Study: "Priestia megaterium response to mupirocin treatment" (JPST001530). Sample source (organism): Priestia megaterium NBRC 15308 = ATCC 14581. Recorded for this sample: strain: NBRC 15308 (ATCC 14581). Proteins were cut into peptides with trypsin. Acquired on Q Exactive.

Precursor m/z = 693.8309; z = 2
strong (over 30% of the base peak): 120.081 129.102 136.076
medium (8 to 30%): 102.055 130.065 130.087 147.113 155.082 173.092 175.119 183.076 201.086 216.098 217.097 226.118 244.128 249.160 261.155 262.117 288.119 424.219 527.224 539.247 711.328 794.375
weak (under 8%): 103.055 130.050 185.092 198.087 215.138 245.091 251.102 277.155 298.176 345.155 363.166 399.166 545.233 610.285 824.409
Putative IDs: {"EAFNTLTADYNK": "99%"}
Mods: none | Chemical formula: C61H91N15O22 | Precursor mass error: +0.7 ppm | Matched intensity: 76% | Observed mass: 1385.647 Da
Fragment assignments:
  102.055 a1
  120.081 immonium F
  129.102 y1-H2O
  130.087 y1-NH3
  136.076 immonium Y
  147.113 y1
  173.092 a2
  183.076 b2-H2O
  198.087 int(NT-H2O)
  201.086 b2
  215.138 int(TL)
  216.098 int(NT)
  244.128 y2-NH3
  261.155 y2
  262.117 int(FN)
  288.119 int(TAD)
  345.155 int(FNT-H2O)
  363.166 int(FNT)
  424.219 y3
  539.247 y4
  545.233 b5-H2O
  610.285 y5
  711.328 y6
  824.409 y7